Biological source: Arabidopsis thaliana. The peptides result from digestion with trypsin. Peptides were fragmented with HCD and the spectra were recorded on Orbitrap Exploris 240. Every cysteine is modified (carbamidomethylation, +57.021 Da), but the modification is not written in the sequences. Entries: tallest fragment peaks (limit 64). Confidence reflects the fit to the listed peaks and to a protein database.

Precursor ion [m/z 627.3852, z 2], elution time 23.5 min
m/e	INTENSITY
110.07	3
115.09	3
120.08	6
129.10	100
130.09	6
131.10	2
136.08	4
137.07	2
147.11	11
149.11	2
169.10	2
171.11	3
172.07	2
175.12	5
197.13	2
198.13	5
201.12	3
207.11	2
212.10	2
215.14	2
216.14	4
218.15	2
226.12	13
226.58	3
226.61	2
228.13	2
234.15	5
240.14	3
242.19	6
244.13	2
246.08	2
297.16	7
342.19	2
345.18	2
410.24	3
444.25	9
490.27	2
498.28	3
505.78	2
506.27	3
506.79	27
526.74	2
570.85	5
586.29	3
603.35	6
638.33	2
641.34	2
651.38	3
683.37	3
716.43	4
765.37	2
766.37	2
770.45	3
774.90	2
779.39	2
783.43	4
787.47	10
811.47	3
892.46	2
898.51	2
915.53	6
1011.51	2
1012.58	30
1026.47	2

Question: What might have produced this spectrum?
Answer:
#1 IKPQALLQQSK, confident, 99%

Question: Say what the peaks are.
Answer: y1-H2O+ = 129.10, y9+ = 1012.58, y9++ = 506.79, y1+ = 147.11, y7+ = 787.47, int. PQA = 297.16, y8+ = 915.53, y1-NH3+ = 130.09, y5+ = 603.35, b2+ = 242.19, y10++ = 570.85, y2+ = 234.15, y6+ = 716.43, y2-H2O+ = 216.14, y9-NH3++ = 498.28, int. PQAL = 410.24, int. PQALLQ = 651.38, y7-NH3+ = 770.45, y8-NH3+ = 898.51, y3-NH3+ = 345.18

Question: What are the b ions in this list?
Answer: b2.

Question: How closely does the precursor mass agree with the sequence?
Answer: Calculated m/z: 627.3824; error: +4.4 ppm.

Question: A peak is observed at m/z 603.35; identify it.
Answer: Ion y5+ is the peak at m/z 603.35: the last 5 residues (LQQSK), charge 1+.

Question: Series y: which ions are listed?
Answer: y1, y2, y5, y6, y7, y8, y9 and y10.